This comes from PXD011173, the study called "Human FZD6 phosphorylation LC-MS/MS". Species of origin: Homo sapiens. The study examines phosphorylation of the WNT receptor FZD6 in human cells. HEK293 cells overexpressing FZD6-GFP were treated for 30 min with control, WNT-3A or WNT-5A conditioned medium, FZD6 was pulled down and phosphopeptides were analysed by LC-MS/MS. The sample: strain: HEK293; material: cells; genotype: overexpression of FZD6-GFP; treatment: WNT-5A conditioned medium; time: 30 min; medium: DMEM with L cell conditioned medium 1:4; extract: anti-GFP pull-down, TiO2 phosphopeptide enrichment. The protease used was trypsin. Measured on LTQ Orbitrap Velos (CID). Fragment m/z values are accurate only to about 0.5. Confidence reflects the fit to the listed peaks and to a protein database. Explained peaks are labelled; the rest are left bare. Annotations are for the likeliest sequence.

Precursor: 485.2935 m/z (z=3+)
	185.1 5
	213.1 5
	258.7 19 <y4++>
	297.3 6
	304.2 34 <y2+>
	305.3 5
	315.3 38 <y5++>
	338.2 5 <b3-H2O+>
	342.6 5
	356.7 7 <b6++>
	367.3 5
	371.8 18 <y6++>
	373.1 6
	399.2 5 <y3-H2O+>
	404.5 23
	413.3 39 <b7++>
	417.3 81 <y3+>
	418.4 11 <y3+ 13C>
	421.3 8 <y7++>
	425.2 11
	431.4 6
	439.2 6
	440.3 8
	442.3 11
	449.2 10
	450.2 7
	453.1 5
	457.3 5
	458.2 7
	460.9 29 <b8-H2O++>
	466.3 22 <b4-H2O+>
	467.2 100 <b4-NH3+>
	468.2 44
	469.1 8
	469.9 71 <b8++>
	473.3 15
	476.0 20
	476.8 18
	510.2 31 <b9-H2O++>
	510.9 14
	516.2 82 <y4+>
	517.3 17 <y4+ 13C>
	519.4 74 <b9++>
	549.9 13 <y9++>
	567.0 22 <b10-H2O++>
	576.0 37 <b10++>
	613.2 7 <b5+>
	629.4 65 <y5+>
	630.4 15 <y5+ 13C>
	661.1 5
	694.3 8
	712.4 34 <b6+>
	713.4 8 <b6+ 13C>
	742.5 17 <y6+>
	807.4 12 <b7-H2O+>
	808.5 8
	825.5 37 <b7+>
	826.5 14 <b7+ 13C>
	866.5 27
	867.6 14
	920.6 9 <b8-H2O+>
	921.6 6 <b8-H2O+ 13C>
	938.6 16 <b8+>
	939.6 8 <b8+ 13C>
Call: ELLQEVIIVLER (99%)
Modifications: none; Elemental formula: C66H116N16O20; Share of listed intensity explained: 76%; Bond coverage: 7 of 11; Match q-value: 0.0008; Cleavage: one end was not made by the enzyme; Order not shown by the fragments: E1-L3, Q4-E5, E11-R12